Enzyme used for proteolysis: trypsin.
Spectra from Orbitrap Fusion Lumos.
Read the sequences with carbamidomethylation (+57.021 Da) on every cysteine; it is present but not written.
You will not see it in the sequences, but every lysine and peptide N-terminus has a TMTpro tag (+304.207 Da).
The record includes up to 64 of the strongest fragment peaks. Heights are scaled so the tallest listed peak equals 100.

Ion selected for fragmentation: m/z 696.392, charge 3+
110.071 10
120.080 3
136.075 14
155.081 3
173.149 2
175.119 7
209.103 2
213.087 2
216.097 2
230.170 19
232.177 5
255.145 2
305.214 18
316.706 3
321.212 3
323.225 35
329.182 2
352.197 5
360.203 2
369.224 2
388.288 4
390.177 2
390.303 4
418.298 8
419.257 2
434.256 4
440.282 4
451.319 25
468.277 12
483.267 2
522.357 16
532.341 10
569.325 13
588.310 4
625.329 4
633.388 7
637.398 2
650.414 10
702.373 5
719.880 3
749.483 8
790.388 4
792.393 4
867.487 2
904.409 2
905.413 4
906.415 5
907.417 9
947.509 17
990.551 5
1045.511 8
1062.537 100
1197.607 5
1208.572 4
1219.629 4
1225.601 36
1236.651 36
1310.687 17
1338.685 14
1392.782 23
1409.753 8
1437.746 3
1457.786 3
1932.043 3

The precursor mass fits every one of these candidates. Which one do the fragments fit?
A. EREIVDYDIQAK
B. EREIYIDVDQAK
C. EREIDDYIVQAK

Which one? C, EREIDDYIVQAK.

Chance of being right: 99%
Labelled peaks: 136.08: Imm-Y; 305.21: tag ion; 360.20: b3++; 434.26: b1; 451.32: y1; 522.36: y2; 633.39: y3-NH3; 650.41: y3; 702.37: b3-NH3; 749.48: y4; 947.51: b5; 1045.51: b6-NH3; 1062.54: b6; 1197.61: a7; 1208.57: b7-NH3; 1225.60: b7; 1310.69: a8; 1338.69: b8; 1409.75: a9; 1437.75: b9